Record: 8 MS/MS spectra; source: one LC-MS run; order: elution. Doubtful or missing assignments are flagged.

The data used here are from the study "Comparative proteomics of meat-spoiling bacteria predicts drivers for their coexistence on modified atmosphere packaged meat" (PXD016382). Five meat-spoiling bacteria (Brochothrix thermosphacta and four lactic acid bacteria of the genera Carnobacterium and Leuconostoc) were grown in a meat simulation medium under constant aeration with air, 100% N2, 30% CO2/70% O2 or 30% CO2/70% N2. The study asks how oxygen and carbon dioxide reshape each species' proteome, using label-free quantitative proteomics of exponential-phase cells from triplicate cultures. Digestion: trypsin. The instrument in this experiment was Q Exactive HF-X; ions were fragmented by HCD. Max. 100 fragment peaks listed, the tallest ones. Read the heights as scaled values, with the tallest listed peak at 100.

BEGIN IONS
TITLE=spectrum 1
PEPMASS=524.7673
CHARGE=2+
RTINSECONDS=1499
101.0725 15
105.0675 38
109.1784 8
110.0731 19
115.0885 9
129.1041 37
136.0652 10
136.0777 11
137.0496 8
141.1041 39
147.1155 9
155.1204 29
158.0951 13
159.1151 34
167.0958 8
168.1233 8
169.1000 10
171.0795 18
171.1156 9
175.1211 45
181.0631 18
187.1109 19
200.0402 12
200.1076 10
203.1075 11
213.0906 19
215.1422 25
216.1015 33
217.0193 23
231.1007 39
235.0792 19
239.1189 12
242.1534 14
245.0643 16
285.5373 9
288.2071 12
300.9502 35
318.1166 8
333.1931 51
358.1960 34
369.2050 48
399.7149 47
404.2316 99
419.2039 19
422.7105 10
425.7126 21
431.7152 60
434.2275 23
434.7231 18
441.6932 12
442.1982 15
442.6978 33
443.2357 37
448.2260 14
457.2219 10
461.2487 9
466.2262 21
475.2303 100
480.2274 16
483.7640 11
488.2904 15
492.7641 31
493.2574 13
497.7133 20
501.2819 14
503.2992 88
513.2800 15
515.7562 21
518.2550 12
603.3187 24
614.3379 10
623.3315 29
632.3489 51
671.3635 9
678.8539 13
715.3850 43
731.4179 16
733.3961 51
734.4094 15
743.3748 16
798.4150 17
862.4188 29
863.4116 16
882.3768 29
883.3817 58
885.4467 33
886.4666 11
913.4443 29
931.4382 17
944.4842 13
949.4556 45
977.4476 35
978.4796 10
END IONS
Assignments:
ion	m/z
y1	175.1211
y3	333.1931
y4	404.2316
y5	503.2992
y6	632.3489
y7	715.3850
y7++	358.1960
y8	862.4188
y8++	431.7152
y9	949.4556
y9++	475.2303
b2	187.1109
y1-NH3	158.0951
y6-H2O	614.3379
y8-CH4SO++	399.7149
y8-H2O++	422.7105
y9-H2O	931.4382
y9-H2O++	466.2262
b2-H2O	169.1000
a2	159.1151
prec-CH4SO++	492.7641
prec-H2O++	515.7562
internal-SM(+15.99)T(-18.01)	318.1166
Plausible peptides:
1. VSM(+15.99)T(-18.01)EVAGTR - 85%
2. VSM(+15.99)TE(-18.01)VAGTR - 5%
The site of the modification is ambiguous.

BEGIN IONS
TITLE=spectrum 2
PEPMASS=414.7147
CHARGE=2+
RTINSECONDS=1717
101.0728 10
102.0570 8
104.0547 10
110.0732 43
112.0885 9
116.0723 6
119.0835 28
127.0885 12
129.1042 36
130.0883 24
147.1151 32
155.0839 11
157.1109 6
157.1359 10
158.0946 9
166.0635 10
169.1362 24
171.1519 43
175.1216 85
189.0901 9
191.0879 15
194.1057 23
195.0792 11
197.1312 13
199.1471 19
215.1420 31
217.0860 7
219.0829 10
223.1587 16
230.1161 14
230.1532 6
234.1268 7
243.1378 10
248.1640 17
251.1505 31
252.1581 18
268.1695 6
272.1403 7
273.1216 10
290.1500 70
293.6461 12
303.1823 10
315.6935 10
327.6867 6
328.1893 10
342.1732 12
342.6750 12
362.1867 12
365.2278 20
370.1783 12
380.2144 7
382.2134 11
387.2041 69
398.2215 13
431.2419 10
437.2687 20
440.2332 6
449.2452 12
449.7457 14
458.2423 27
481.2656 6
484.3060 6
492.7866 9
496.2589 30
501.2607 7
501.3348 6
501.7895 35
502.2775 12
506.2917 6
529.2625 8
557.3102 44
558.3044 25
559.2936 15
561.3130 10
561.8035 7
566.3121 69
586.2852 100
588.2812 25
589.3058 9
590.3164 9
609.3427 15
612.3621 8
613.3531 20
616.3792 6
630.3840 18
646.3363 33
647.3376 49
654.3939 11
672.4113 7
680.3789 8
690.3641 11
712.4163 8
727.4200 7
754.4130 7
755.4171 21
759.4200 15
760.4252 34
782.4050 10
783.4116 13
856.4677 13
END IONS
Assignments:
ion	m/z
y1	175.1216
y4	496.2589
y5	609.3427
y6	680.3789
b2	219.0829
y1-H2O	157.1109
y1-NH3	158.0946
b2-CH4SO	155.0839
b3-CH4SO	268.1695
b6-CH4SO	589.3058
a2	191.0879
prec-CH4SO++	382.2134
M immonium	104.0547
R-NH3 immonium	112.0885
Plausible peptides:
1. M(+15.99)AIGYTR picked at isotope +1 - 70%

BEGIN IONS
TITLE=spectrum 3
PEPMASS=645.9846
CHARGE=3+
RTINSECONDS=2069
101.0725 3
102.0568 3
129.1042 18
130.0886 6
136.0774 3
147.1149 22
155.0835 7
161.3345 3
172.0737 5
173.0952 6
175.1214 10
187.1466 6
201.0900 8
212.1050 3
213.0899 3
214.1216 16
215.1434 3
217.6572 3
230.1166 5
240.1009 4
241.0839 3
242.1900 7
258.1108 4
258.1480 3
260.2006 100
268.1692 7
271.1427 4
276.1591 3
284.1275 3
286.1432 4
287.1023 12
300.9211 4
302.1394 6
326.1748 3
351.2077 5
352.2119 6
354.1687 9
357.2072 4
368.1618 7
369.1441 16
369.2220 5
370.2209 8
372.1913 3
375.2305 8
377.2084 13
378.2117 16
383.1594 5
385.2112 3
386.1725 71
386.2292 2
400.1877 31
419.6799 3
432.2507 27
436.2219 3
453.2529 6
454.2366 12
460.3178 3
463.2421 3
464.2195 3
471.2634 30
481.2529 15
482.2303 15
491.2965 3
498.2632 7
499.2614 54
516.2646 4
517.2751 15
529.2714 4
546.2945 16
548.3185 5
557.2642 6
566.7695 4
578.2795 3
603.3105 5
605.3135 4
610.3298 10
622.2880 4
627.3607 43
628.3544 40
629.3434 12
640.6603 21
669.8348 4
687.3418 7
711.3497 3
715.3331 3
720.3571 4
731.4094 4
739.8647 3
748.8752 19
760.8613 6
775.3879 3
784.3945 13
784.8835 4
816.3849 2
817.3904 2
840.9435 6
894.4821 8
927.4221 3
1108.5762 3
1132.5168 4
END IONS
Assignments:
ion	m/z
y1	175.1214
y5	578.2795
y6	715.3331
y7	816.3849
y10++	566.7695
y12++	687.3418
y13++	760.8613
b2	201.0900
b3	302.1394
y7-NH3++	400.1877
y11-NH3++	622.2880
b3-H2O	284.1275
b5-CH4SO	498.2632
a2	173.0952
Q immonium	101.0725
E immonium	102.0568
y7 isotope	817.3904
Plausible peptides:
1. AETLM(+15.99)LQTNTTHATC(+57.02)AR picked at isotope +1 - 90%

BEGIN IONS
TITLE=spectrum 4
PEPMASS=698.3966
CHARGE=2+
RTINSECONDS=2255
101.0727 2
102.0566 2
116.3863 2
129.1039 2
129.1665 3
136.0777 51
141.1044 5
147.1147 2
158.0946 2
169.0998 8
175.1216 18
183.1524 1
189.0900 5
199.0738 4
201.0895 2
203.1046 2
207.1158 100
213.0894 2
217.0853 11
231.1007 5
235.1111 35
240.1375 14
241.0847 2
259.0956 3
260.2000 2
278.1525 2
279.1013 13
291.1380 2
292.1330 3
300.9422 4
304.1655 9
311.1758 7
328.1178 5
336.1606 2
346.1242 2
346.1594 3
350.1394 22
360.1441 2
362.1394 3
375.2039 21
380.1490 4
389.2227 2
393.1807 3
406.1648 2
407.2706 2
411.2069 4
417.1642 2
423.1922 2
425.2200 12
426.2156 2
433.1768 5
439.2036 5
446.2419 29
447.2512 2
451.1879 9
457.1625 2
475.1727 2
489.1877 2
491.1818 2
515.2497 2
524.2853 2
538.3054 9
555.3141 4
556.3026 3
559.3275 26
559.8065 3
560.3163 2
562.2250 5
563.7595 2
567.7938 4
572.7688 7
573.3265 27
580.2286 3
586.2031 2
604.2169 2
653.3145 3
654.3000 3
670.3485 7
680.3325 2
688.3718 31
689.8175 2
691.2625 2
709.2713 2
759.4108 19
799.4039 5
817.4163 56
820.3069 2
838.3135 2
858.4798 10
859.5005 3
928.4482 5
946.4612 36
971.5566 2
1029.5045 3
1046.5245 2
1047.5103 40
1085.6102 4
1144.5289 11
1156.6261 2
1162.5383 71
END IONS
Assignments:
ion	m/z
y1	147.1147
y8	759.4108
y9	858.4798
y10	971.5566
y11	1085.6102
b2	169.0998
b3	240.1375
b4	311.1758
b5	425.2200
b6	538.3054
y1-H2O	129.1039
a2	141.1044
Plausible peptides:
1. (+26.02)-AAAANIVPNTTGAAK - 40%

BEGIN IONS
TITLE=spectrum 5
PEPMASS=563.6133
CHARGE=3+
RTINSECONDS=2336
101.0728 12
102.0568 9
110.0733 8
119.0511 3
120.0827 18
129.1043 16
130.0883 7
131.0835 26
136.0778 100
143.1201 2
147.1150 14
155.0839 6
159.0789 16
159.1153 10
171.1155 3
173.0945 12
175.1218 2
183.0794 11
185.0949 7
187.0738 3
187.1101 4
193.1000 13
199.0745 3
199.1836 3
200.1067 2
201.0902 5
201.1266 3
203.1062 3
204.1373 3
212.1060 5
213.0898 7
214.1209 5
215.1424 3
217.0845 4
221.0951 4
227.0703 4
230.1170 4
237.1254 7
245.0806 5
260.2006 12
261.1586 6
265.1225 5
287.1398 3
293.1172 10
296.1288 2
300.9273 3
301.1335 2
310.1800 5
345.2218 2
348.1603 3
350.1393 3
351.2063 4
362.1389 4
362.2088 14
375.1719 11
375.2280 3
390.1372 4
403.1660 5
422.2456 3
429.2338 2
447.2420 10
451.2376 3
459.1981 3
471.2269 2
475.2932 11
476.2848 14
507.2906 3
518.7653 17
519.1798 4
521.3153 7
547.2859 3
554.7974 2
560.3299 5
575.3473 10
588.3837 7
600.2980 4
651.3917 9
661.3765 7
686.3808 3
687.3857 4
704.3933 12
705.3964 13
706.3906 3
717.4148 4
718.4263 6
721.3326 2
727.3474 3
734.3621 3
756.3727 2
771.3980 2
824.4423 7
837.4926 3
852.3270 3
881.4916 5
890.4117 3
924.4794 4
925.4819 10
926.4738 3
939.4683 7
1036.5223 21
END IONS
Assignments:
ion	m/z
y1	147.1150
y2	310.1800
y3	447.2420
y4	560.3299
y5	661.3765
y6	824.4423
y7	939.4683
y8	1036.5223
y8++	518.7653
y9++	600.2980
b2	159.0789
b3	287.1398
y1-H2O	129.1043
y1-NH3	130.0883
y3-H2O	429.2338
y12-H2O++	756.3727
b5-H2O	471.2269
a2	131.0835
internal-PDYTIH	727.3474
Q immonium	101.0728
H immonium	110.0733
Y immonium	136.0778
Plausible peptides:
1. SAQTTYPDYTIHYK picked at isotope +1 - 99%

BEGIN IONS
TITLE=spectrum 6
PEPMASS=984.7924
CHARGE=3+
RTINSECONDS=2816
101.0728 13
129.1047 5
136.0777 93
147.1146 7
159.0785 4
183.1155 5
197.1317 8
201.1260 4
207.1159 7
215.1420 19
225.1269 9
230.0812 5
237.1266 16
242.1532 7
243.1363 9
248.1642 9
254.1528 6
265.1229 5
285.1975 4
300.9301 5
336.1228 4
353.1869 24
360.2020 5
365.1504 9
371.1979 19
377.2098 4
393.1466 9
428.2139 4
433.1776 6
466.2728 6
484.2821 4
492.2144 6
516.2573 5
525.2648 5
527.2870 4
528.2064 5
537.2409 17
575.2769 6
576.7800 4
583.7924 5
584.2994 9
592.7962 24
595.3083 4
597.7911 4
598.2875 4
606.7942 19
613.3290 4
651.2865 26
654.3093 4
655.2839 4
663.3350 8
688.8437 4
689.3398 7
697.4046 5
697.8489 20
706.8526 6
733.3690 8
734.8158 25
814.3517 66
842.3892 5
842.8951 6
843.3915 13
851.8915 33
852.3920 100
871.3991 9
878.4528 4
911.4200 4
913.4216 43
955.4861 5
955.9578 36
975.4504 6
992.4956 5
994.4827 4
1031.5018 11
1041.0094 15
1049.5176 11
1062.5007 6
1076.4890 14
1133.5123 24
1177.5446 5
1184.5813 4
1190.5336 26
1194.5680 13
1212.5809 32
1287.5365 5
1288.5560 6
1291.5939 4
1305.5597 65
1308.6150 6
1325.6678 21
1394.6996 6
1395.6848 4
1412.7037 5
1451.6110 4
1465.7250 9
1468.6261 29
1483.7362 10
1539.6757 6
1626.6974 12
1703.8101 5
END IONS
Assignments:
ion	m/z
y1	147.1146
y2	248.1642
y3	377.2098
y4	537.2409
y5	651.2865
y6	814.3517
y7	913.4216
y8	1076.4890
y9	1133.5123
y10	1190.5336
y11	1305.5597
y12	1468.6261
y12++	734.8158
y13	1539.6757
y14	1626.6974
b2	243.1363
b3	371.1979
b4	484.2821
b5	613.3290
b7	878.4528
b8	992.4956
b9	1049.5176
b9++	525.2648
b10	1212.5809
b10++	606.7942
b11	1325.6678
b11++	663.3350
b12	1412.7037
b12++	706.8526
b13	1483.7362
y1-H2O	129.1047
y12-NH3	1451.6110
b2-H2O	225.1269
b3-H2O	353.1869
b4-H2O	466.2728
b9-H2O	1031.5018
b9-H2O++	516.2573
b10-H2O	1194.5680
b10-H2O++	597.7911
b10-NH3++	598.2875
b12-H2O	1394.6996
b12-NH3	1395.6848
b12-H2O++	697.8489
b13-H2O	1465.7250
b13-H2O++	733.3690
a2	215.1420
a10	1184.5813
internal-SA	159.0785
internal-IS-H2O	183.1155
internal-IS	201.1260
internal-N(+0.98)GG	230.0812
internal-LQ	242.1532
internal-YN(+0.98)G	336.1228
internal-YN(+0.98)GG	393.1466
Q immonium	101.0728
Y immonium	136.0777
Plausible peptides:
1. ELQLEQHNGYISAYN(+0.98)GGYVYNC(+57.02)ETK picked at isotope +1 - 90%

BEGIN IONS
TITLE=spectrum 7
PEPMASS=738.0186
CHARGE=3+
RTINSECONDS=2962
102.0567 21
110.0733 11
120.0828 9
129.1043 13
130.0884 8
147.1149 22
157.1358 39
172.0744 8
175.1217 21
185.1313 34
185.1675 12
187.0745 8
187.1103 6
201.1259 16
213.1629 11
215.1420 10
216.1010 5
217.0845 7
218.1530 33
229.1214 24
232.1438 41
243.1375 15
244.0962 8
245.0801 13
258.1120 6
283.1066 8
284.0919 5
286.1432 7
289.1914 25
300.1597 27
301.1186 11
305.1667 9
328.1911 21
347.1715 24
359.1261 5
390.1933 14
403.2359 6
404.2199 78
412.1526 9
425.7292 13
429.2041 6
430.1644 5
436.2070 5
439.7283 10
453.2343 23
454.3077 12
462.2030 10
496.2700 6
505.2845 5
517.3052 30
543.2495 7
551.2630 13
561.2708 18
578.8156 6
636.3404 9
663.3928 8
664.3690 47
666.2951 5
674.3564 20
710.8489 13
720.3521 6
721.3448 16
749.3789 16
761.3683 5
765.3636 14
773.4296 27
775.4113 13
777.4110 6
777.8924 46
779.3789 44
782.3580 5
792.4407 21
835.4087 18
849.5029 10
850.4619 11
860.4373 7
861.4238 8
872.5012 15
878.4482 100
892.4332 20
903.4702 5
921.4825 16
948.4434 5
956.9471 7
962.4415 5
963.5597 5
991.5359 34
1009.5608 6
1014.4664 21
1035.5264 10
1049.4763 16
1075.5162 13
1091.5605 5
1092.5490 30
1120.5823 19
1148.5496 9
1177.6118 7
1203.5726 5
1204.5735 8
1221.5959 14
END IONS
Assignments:
ion	m/z
y1	175.1217
y2	232.1438
y3	347.1715
y4	462.2030
y5	561.2708
y6	674.3564
y7	773.4296
y8	872.5012
y9	1009.5608
y9++	505.2845
y10++	578.8156
y13++	749.3789
y14++	777.8924
y15++	835.4087
y16++	892.4332
y17++	956.9471
y18++	1014.4664
b2	185.1313
b3	300.1597
b4	429.2041
b5	543.2495
y17-NH3++	948.4434
a2	157.1358
internal-IVD	328.1911
internal-DEN	359.1261
internal-ADEN	430.1644
E immonium	102.0567
H immonium	110.0733
F immonium	120.0828
Plausible peptides:
1. LADENDGPEDFHVVIVDN(+0.98)GR - 99%

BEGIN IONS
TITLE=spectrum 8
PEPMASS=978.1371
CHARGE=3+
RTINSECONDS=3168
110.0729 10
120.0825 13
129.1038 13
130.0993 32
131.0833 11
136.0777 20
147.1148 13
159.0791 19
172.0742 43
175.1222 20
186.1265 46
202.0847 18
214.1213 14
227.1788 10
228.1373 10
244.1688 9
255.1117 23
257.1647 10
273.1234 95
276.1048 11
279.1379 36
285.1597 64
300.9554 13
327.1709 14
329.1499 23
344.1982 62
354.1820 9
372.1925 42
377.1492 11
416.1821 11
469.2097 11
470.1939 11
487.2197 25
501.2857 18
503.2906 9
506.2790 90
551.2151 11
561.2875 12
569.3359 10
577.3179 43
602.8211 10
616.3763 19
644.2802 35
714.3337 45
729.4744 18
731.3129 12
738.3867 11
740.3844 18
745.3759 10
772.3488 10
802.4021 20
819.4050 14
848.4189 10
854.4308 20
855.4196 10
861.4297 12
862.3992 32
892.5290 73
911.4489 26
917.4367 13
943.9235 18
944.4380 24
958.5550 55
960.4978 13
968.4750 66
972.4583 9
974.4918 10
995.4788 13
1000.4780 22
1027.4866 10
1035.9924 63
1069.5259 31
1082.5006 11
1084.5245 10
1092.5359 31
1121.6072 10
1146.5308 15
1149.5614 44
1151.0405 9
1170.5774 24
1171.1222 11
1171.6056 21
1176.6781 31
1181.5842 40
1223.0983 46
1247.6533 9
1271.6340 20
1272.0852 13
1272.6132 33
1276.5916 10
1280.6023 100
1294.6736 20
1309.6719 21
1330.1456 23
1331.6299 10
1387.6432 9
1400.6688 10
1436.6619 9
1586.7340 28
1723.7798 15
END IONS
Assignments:
ion	m/z
y1	175.1222
y4	506.2790
y5	577.3179
y6	740.3844
y7	854.4308
y8	911.4489
y9	968.4750
y10	1069.5259
y11	1170.5774
y12	1271.6340
y13	1400.6688
y15	1586.7340
y16	1723.7798
y16++	862.3992
y17++	943.9235
y18++	1000.4780
y19++	1035.9924
y20++	1092.5359
y21++	1149.5614
y22++	1223.0983
y23++	1280.6023
y24++	1330.1456
b2	159.0791
b3	273.1234
b4	372.1925
b5	487.2197
b8	861.4297
y19-NH3++	1027.4866
y23-NH3++	1272.0852
b3-H2O	255.1117
b4-H2O	354.1820
b5-H2O	469.2097
b5-NH3	470.1939
b7-NH3	731.3129
a2	131.0833
a4	344.1982
internal-GN	172.0742
internal-NV-CO	186.1265
internal-SN	202.0847
internal-NV	214.1213
internal-NI	228.1373
internal-NVD	329.1499
internal-DFN	377.1492
internal-SNVD	416.1821
H immonium	110.0729
F immonium	120.0825
Y immonium	136.0777
Plausible peptides:
1. ASNVDFNIALYHGEETTTGGNYAPFSR picked at isotope +1 - 99%